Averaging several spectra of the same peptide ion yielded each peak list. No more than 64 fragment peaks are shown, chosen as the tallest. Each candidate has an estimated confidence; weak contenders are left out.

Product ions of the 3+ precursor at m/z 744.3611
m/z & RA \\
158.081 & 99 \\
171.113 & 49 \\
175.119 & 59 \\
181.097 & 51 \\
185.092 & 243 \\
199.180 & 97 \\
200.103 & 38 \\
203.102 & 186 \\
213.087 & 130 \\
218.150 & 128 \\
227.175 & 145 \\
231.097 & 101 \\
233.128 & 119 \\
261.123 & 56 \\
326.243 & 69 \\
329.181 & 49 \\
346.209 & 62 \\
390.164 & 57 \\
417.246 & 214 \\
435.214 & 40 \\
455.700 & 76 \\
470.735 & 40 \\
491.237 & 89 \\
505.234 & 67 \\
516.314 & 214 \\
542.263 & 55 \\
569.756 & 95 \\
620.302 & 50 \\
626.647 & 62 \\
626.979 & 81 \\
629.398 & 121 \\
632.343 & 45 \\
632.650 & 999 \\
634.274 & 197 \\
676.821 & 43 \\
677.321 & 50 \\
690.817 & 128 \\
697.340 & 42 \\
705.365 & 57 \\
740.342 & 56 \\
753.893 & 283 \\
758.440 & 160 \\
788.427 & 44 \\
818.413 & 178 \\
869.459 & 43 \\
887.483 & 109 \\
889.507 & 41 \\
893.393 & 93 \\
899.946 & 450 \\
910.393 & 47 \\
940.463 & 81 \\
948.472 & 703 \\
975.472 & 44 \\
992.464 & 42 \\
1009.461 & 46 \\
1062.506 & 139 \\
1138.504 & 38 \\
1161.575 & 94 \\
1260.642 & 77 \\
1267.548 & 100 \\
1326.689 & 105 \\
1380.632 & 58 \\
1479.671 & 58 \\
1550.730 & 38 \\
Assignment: RHDEIFAAIN(deam)AVSESDAQTR
Est. probability: 90%
Modifications: deamidation on N10
Theoretical neutral mass: 2230.0614 Da
Backbone bonds with an ion: 6 of 19
Residues the ladder does not order: R1-A7, I9-A11, S13-E14, S15-T19
Identified fragments: 175.119 = y1 | 435.214 = b7²⁺ | 470.735 = b8²⁺ | 677.321 = y6 | 893.393 = y8 | 940.463 = b8 | 992.464 = y9

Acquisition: Organism: Escherichia coli. The data were collected using HCD fragmentation.